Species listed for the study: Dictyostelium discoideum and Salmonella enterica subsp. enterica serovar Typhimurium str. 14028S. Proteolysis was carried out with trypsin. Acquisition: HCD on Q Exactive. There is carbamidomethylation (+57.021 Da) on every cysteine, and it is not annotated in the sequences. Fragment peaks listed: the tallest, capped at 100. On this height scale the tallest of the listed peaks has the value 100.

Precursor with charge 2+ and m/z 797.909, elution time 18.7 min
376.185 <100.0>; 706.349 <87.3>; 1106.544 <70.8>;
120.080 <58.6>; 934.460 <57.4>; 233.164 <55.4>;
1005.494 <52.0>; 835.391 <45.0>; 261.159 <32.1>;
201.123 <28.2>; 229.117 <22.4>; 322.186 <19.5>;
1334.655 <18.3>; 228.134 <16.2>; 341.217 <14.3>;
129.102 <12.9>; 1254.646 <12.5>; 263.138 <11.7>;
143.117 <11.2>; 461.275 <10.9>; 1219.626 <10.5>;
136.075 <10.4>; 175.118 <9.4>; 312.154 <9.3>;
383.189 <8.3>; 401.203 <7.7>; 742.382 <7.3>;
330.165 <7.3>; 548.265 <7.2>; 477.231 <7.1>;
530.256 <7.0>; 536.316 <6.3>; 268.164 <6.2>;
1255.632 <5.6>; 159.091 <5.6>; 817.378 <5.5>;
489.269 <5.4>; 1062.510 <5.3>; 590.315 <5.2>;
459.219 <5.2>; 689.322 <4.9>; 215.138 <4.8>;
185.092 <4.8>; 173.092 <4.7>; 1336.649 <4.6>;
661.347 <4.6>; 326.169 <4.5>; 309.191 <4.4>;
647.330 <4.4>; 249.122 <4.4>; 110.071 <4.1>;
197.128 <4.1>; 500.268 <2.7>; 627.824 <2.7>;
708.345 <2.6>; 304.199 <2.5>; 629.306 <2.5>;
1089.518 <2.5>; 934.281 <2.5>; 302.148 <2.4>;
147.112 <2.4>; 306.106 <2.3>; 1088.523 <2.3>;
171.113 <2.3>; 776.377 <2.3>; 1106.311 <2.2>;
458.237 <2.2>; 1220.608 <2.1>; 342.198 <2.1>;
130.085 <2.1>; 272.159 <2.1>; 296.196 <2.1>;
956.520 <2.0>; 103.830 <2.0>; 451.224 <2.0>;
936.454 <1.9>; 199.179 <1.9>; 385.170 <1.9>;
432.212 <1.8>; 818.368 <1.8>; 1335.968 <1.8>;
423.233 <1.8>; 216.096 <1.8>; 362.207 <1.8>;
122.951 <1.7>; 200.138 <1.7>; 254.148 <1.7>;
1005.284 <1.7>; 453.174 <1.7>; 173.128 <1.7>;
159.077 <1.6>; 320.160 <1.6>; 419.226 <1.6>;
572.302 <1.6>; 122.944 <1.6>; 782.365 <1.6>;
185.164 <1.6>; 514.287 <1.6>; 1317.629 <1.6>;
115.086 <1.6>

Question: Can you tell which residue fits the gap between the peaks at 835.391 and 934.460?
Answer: It works out to 99.069, which fits valine (V) (residue mass 99.068).

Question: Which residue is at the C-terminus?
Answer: Arginine (R).

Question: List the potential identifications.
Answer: FLDITAVEPSAEFR
Probability correct: 0.99
Competing matches: n/a

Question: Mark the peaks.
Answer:
- b3+, 376.185
- y6+, 706.349
- y10+, 1106.544
- Imm-F, 120.080
- y8+, 934.460
- a2+, 233.164
- y9+, 1005.494
- y7+, 835.391
- b2+, 261.159
- internal LD-CO, 201.123
- internal LD, 229.117
- y2+, 322.186
- y12+, 1334.655
- internal AV-CO, 143.117
- a4+, 461.275
- y11+, 1219.626
- y1+, 175.118
- internal DIT-H2O, 312.154
- internal DITA, 401.203
- internal DIT, 330.165
- y7-H2O+, 817.378
- b4+, 489.269
- b5+, 590.315
- y8-NH3++, 459.219
- y6-NH3+, 689.322
- internal IT, 215.138
- internal PS, 185.092
- internal TA, 173.092
- b6+, 661.347
- internal VEP, 326.169
- internal IT-H2O, 197.128
- y10-NH3+, 1089.518
- y10-H2O+, 1088.523
- internal AV, 171.113
- internal LDI, 342.198
- internal TAV, 272.159
- y3+, 451.224
- internal EPSA, 385.170
- y7-NH3+, 818.368
- internal TAV-H2O, 254.148
- internal SA, 159.077
- b5-H2O+, 572.302
- y12-NH3+, 1317.629

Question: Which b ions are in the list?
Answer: b2, b3, b4, b5 and b6.

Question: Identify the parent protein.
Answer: Methyltransferase type 11 domain-containing protein (DDB_G0267734, Q55GC0, Dictyostelium discoideum), residues 70 to 83.